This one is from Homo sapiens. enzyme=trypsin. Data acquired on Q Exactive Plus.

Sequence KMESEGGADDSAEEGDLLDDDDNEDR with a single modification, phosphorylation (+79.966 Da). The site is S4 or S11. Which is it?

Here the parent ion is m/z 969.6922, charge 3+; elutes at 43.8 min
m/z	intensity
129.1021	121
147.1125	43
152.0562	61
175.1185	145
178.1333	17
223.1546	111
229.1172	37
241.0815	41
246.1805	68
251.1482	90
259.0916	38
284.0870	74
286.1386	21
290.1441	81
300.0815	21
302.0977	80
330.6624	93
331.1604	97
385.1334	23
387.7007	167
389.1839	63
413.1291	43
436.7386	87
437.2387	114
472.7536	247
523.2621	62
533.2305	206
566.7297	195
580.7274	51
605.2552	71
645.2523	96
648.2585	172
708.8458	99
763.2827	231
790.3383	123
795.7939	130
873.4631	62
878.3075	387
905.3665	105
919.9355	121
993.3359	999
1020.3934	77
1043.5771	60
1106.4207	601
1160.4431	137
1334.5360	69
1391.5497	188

The modification sits at S11, so the peptide is KMESEGGADDS[+79.9663]AEEGDLLDDDDNEDR. The site that agrees with b8 at 790.3383, b9 at 905.3665 and b10 at 1020.3934 is S11 and not S4.

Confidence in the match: 99%
Peak annotations: 993.34 (y8), 1106.42 (y9), 878.31 (y7), 763.28 (y6), 533.23 (y4), 1391.55 (y12), 648.26 (y5), 175.12 (y1), 1160.44 (b12-98), 795.79 (b16-98^2), 790.34 (b8), 905.37 (b9), 645.25 (b6-17), 290.14 (y2), 302.10 (internal ADD), 1020.39 (b10), 605.26 (b5), 1334.54 (y11), 389.18 (b3), 580.73 (b12-98^2), 241.08 (internal EE-18), 259.09 (internal EE), 229.12 (internal DL), 286.14 (internal GDL)